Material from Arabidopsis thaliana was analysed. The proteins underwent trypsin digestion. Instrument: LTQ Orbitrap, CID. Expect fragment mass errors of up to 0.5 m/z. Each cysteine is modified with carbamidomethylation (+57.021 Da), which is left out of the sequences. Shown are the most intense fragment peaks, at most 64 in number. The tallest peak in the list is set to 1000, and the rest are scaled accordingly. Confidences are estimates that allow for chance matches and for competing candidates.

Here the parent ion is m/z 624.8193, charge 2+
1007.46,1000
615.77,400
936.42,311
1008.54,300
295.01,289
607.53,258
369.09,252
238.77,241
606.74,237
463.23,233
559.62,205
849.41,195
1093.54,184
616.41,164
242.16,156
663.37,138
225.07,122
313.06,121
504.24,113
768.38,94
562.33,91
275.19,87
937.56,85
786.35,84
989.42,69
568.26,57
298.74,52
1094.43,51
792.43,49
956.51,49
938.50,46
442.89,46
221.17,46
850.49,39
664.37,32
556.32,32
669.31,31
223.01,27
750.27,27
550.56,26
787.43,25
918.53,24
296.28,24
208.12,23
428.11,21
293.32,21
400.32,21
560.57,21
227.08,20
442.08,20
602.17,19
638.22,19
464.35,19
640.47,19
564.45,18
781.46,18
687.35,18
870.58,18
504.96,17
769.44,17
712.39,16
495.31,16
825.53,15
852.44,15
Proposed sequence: IQASGETVGLHH
Match confidence: very strong
Formula: C53H85N17O18 | Error: -1.4 ppm | Cleavages seen: 9 of 11 | Observed mass: 1247.624 Da | Cleavage: one end was not made by the enzyme | Order not fixed by the main ion series: I1-Q2, G9-L10
Fragment assignments:
225.07 b2-NH3
242.16 b2
275.19 y2-H2O
293.32 y2
295.01 b3-H2O
296.28 b3-NH3
313.06 b3
400.32 b4
463.23 y4
464.35 y4+i
504.24 y10^2
562.33 y5
615.77 prec-H2O^2
663.37 y6
664.37 y6+i
669.31 b7-H2O
687.35 b7
768.38 b8-H2O
786.35 b8
787.43 b8+i
792.43 y7
849.41 y8
850.49 y8+i
918.53 y9-H2O
936.42 y9
937.56 y9+i
956.51 b10
989.42 y10-H2O
1007.46 y10
1008.54 y10+i
1093.54 b11
1094.43 b11+i